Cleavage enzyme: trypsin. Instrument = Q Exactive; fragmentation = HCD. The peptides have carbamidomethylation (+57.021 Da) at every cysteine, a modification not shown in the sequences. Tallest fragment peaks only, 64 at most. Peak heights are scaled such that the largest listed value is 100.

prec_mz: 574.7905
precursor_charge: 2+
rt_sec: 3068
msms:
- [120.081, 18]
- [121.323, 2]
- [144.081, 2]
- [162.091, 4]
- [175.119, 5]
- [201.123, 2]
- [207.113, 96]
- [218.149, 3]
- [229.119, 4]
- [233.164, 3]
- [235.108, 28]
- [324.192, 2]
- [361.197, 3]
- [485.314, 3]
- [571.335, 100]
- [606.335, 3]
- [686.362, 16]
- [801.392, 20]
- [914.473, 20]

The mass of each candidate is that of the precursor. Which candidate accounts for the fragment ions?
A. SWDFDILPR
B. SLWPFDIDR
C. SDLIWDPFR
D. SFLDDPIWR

Answer: D
Looking at matched b and y ions, we get 1 for A, 2 for B, 1 for C and 7 for D.

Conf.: 99%
Marked peaks: 571.335 -> y(4), 207.113 -> a(2), 235.108 -> b(2), 914.473 -> y(7), 801.392 -> y(6), 120.081 -> imm. F, 686.362 -> y(5), 175.119 -> y(1), 229.119 -> LD internal, 361.197 -> y(2), 201.123 -> LD-28 internal